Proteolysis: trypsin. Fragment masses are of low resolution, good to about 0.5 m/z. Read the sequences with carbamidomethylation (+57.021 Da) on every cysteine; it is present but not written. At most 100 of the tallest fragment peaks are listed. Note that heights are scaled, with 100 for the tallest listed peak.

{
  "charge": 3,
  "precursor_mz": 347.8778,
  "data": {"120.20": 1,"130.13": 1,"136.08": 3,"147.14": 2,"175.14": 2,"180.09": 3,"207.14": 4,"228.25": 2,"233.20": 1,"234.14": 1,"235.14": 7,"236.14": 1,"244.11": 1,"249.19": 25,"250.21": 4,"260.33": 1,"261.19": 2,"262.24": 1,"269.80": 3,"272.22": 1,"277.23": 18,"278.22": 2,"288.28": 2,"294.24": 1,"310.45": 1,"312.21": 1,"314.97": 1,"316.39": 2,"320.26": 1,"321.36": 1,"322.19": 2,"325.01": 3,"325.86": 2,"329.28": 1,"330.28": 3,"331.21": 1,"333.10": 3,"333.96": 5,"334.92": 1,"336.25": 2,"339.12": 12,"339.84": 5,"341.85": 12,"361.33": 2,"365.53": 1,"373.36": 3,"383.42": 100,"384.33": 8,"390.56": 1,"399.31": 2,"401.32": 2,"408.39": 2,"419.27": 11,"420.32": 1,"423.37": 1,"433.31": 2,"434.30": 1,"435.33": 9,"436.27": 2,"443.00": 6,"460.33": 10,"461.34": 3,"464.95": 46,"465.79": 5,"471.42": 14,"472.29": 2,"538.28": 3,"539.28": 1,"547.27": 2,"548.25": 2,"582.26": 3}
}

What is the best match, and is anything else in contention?
* LYVQHLLR 0.99

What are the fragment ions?
mz,ion
136.08,Imm-Y
249.19,a(2)
269.80,y(4)++
277.23,b(2)
288.28,y(2)
341.85,precursor-H2O+++
383.42,y(6)++
401.32,y(3)
464.95,y(7)++
538.28,y(4)
539.28,y(4) M+1

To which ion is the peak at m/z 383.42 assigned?
That's y(6)++ at m/z 383.42, in other words the last 6 residues (VQHLLR), charge 2+.